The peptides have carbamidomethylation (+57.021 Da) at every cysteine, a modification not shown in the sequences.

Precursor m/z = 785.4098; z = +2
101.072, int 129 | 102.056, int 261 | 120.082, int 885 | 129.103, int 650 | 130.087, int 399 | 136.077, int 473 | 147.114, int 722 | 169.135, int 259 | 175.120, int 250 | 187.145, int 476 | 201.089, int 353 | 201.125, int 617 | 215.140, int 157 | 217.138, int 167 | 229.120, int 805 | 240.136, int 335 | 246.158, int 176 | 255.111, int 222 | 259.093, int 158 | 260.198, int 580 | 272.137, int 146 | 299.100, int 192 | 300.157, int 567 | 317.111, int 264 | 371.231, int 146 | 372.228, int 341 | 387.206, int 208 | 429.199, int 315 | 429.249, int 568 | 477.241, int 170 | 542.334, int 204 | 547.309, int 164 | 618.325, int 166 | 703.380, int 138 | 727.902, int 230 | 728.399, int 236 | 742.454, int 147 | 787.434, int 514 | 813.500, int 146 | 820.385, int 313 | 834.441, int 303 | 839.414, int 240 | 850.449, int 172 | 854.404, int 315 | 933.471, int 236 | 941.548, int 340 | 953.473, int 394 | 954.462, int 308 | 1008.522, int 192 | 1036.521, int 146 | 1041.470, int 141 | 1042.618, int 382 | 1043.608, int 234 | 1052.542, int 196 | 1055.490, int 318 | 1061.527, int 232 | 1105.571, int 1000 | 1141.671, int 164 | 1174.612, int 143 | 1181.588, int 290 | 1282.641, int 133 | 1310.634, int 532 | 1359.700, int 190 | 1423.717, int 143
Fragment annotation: imm(E) 102.056 | y1-H2O 129.103 | y1-NH3 130.087 | y1 147.114 | b2-NH3 255.111 | y2 260.198 | b2 272.137 | y3-H2O 371.231 | b8^2 477.241 | y12^2 727.902 | y12^2 M+1 728.399 | b7 854.404 | b8 953.473 | b9 1052.542 | b10 1181.588 | a11 1282.641 | b11 1310.634 | b12 1423.717
Rank 1: DRPNLEEVVEELK
Probability: 0.90
PTMs: none
Precursor error: +0.3 ppm
Explained intensity: 29%
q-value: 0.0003
Protein: enoyl-[acyl-carrier-protein] reductase (ETR1, A0A1D8PIW1)
Residues: 201-213
Species: Candida albicans
Measured neutral mass: 1568.805 Da
Stretches of unproven order: P3-E7
Probably co-isolated: DLAEVTGAASLIGPGAK [z=2] - b2 229.120 | b3 300.157 | y4 372.228 | b4 429.199 | y5 429.249 | y6 542.334 | y8 742.454 | y11 941.548 | y13 1141.671

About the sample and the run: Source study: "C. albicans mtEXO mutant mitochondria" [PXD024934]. Sample organism: Candida albicans. Sample conditions: material: isolated mitochondria; extract: FASP trypsin digest. Enzymatic digestion was performed using trypsin. Measured on LTQ Orbitrap Elite (HCD).